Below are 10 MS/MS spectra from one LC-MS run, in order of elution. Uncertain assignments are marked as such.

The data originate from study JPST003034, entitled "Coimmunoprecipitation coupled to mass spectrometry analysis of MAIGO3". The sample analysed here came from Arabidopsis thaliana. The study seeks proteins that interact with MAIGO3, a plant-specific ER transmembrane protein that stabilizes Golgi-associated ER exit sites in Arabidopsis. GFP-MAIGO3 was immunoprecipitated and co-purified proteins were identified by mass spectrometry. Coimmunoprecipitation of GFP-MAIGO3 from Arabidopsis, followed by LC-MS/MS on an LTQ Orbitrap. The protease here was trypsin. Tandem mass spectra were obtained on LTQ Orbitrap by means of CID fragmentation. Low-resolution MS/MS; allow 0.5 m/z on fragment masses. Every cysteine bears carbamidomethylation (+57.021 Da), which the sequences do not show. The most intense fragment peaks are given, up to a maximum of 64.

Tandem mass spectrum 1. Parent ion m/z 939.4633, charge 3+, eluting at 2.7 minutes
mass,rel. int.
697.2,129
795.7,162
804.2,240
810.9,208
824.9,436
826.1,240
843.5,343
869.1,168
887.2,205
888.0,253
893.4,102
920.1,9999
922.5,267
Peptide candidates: {"MASSMLSSATMVASPAQATM(+15.99)VAPFNGLK as its M+1 isotope": "10%", "M(+15.99)ASSMLSSATMVASPAQATMVAPFNGLK as its M+1 isotope": "10%", "MASSMLSSATM(+15.99)VASPAQATMVAPFNGLK as its M+1 isotope": "10%", "MASSM(+15.99)LSSATMVASPAQATMVAPFNGLK as its M+1 isotope": "10%"}
Positional isomers that this scan does not fully resolve.
Ion assignments (first sequence): no assignments

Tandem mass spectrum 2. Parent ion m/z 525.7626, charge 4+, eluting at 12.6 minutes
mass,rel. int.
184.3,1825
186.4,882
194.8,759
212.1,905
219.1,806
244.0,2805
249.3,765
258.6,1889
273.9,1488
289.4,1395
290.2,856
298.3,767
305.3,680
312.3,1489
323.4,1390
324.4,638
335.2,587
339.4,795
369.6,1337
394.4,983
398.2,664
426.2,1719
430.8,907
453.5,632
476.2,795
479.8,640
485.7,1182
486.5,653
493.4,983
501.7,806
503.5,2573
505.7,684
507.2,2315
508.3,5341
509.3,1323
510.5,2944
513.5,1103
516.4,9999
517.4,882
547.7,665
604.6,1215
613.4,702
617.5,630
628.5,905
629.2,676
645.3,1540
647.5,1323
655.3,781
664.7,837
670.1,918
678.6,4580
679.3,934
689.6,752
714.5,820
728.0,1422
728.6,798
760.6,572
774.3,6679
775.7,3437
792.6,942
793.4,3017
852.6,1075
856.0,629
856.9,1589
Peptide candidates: {"LSHLEDENRNFVEQVNR as its M+1 isotope": "95%"}
Ion assignments: y3^2 (194.8), y2 (289.4), y5^2 (323.4), y10^3 (426.2), y8^2 (503.5), y4 (516.4), y4+i (517.4), y5 (645.3), b11^2 (678.6), b12^2 (728.0), y12^2 (760.6), b13^2 (792.6)

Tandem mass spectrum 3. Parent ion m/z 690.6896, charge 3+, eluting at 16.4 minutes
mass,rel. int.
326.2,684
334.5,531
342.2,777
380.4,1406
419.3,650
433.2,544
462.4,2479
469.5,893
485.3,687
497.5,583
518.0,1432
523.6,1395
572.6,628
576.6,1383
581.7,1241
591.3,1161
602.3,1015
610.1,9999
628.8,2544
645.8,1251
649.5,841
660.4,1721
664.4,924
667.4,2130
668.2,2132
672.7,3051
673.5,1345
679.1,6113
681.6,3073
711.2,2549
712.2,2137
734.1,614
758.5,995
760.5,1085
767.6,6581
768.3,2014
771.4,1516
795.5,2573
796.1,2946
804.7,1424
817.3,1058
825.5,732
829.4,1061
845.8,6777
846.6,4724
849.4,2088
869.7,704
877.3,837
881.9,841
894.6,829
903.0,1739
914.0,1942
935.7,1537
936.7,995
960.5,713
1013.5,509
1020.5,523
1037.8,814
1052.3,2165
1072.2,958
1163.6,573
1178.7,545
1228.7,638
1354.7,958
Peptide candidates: {"ELHGVISGRDDEIADLTTK as its M+1 isotope": "85%"}
Ion assignments: b3 (380.4), b4-H2O (419.3), y4 (462.4), y17^3 (610.1), b12-H2O^2 (645.8), b6 (649.5), y12^2 (667.4), y13^2 or b13^2 (711.2), y14-H2O^2 (758.5), y14^2 (767.6), b15-H2O^2 (795.5), b15^2 (804.7), y15^2 (817.3), y16^2 (845.8), y17^2 (914.0)

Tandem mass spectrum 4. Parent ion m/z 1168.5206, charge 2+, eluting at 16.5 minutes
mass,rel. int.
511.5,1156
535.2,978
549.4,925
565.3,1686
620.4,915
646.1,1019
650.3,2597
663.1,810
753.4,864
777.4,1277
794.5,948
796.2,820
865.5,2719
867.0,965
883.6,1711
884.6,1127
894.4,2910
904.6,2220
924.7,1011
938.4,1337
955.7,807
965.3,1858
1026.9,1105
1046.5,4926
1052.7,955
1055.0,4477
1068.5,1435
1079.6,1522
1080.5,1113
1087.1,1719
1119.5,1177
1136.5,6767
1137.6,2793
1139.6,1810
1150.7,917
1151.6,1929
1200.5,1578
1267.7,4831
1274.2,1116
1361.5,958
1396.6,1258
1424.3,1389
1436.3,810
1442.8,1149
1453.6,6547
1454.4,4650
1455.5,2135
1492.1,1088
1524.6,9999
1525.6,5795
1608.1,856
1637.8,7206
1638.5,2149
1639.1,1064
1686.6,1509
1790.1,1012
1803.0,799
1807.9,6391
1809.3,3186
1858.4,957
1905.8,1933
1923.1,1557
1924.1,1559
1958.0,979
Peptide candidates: {"NIGEN(+0.98)GLLAGEMGNAEDDSTEAK": "95%"}
Ion assignments: y5 (535.2), y6 (650.3), b8-H2O (794.5), b9-H2O (865.5), y17-H2O^2 (867.0), b9 (883.6), b9+i (884.6), y8 (894.4), y18^2 (904.6), y21^2 (1055.0), y10 (1079.6), y10+i (1080.5), y11-NH3 (1119.5), y11 (1136.5), y11+i (1137.6), b12 (1200.5), y12 (1267.7), y13 (1396.6), b15 (1442.8), y14 (1453.6), y15 (1524.6), y15+i (1525.6), y16 (1637.8), y18 (1807.9), y19-NH3 (1905.8)

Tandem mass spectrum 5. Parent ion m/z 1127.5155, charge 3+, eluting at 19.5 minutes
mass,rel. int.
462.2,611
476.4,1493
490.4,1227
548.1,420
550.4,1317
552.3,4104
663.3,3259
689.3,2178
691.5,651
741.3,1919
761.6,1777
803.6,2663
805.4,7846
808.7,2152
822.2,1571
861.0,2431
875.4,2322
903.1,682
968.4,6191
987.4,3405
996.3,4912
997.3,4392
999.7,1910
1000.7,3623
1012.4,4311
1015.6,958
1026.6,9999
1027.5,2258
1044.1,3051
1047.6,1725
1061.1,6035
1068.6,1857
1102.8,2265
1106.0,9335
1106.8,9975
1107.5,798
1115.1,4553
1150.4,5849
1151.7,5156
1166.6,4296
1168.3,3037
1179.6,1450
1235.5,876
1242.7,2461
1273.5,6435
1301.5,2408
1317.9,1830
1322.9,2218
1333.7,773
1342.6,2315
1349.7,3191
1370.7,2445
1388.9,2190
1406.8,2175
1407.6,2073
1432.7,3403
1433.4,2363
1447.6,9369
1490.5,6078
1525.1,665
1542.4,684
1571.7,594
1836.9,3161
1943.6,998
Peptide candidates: {"SLLSDLDNSVNTEPENSQGSAADEDEISSSLR as its M+1 isotope": "90%"}
Ion assignments: y4 (462.2), y19^2 (996.3), b19^2 (1000.7), b10-H2O (1026.6), b10-H2O+i (1027.5), y20^2 (1061.1), y21-H2O^2 (1102.8), b22-H2O^2 (1106.8), y10 (1150.4), y22^2 (1168.3), b12-NH3 (1242.7), b13-H2O (1370.7), y27^2 (1432.7), y28^2 (1490.5)

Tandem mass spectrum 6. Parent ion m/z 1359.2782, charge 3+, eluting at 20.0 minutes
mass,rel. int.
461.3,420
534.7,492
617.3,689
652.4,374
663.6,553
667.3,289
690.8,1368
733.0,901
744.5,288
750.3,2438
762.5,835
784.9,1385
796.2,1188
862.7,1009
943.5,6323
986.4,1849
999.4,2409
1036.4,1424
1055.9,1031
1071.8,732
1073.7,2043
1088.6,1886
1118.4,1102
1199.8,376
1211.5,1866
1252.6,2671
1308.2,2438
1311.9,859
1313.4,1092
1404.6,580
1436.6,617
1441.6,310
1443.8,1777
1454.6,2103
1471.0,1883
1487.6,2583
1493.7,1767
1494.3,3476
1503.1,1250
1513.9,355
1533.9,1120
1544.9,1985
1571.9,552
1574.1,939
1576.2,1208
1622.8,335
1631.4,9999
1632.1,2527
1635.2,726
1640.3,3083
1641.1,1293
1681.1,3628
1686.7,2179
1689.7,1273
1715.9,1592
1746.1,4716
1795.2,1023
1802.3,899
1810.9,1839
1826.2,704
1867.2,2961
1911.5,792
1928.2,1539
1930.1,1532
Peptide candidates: {"NNLLELVQFQENEN(+0.98)GGEMESTEDPQELHVSECAQR as its M+1 isotope": "85%"}
Ion assignments: y6 (750.3), y13^2 (784.9), b7 (796.2), y16^2 (943.5), y8 (986.4), y18^2 (1073.7), b10 (1199.8), y10-NH3 (1211.5), y22^2 (1252.6), y23-H2O^2 (1308.2), b23^2 (1311.9), y12-NH3 (1436.6), y26-H2O^2 (1493.7), y26^2 (1503.1), b13 (1571.9), y27^2 (1576.2), y28^2 (1640.3), y29-H2O^2 or y29-NH3^2 (1681.1), b14 (1686.7), y29^2 (1689.7), a15 (1715.9), y30^2 (1746.1), y31^2 (1810.9), y32^2 (1867.2)

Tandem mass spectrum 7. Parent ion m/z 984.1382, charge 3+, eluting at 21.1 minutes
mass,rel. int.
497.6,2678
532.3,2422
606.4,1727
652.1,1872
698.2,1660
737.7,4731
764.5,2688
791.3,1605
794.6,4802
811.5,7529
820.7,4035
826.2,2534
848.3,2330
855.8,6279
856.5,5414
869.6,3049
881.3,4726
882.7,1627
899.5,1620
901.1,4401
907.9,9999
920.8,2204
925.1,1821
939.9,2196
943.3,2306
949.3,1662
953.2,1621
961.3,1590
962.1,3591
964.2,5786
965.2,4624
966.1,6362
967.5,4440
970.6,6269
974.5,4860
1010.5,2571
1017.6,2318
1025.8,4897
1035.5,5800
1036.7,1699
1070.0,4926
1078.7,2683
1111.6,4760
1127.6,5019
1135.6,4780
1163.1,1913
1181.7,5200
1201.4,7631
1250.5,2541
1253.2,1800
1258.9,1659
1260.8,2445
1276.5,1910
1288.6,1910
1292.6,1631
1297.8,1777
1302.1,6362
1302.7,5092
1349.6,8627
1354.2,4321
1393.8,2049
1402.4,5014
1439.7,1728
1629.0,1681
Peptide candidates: {"LTEAHSTIN(+0.98)SLEETLAQTESNMDSLSK": "45%", "LTEAHSTINSLEETLAQTESNMDSLSK as its M+1 isotope": "35%", "LTEAHSTINSLEETLAQ(+0.98)TESNMDSLSK": "5%"}
The extra dalton could be deamidation or an isotope peak.
Ion assignments (first sequence): y5-NH3 (532.3), b14^2 (764.5), y7 (794.6), b16^2 (856.5), y8 (881.3), b17^2 (920.8), y9 (1010.5), b19^2 (1035.5), y10 (1111.6), b12 (1297.8), b24^2 (1302.7), b26-H2O^2 (1393.8)

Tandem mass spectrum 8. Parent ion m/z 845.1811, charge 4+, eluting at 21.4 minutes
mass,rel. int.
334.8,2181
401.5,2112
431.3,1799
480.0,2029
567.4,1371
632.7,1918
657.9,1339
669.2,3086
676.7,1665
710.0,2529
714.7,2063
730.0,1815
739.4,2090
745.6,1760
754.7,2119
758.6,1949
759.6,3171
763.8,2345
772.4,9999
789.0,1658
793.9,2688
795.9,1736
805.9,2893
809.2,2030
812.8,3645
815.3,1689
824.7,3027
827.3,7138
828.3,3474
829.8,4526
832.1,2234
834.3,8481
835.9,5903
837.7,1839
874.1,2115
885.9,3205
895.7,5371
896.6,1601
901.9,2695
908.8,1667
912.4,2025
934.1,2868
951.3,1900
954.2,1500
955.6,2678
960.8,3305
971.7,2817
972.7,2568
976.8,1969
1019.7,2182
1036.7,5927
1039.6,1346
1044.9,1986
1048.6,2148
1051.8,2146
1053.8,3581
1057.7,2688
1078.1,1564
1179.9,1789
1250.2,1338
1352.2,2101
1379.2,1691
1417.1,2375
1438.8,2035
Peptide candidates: unknown

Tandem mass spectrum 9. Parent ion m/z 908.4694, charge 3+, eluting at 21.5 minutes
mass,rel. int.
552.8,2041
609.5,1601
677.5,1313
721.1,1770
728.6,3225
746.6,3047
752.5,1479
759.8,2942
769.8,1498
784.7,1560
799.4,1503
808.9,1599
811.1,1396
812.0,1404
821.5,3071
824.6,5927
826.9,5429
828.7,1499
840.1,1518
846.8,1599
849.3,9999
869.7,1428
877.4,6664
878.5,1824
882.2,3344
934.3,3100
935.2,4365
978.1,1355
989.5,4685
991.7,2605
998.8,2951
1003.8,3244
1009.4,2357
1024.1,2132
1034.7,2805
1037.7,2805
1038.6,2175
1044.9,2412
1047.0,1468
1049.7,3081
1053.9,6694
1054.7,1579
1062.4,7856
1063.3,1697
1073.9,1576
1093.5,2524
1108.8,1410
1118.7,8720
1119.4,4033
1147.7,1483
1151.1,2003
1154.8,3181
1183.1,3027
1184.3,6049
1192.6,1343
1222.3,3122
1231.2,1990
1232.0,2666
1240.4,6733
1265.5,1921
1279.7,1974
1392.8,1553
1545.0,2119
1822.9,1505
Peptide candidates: {"LMLELQQLGGTVDGYKNQIDMLSR as its M+1 isotope": "80%"}
Ion assignments: y9^2 (552.8), b14^2 or b6 (728.6), y13^2 (769.8), y22^3 (826.9), y15-H2O^2 (840.1), y15^2 (849.3), y16^2 (877.4), y17^2 (934.3), y19^2 (1062.4), y20^2 (1118.7), y21^2 (1183.1), b22-H2O^2 (1222.3), b22^2 (1231.2)

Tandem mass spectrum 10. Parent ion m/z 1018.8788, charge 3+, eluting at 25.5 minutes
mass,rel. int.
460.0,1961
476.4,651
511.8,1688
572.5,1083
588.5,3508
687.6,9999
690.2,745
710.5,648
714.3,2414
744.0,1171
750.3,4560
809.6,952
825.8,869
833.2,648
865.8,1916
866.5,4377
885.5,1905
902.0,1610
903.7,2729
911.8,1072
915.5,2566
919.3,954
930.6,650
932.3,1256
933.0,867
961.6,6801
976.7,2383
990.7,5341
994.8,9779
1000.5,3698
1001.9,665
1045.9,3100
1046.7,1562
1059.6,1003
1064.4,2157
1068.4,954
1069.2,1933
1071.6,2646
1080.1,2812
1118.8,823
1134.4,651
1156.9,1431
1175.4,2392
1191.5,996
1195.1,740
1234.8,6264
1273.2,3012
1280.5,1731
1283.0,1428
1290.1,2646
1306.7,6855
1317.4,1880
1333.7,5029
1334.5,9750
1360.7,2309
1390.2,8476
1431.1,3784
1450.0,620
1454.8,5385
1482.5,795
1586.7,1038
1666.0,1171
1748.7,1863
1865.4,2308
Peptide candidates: {"LLGILASNNPVVDPNFSESWTLVQALEK": "90%"}
Ion assignments: y5 (588.5), y6 (687.6), b16^2 (833.2), b18-H2O^2 or y16^2 (932.3), b10-NH3 (976.7), y19^2 (1080.1), y10-H2O (1156.9), y23^2 (1273.2), b13 (1306.7), b25^2 (1333.7), b26^2 (1390.2), b27^2 (1454.8)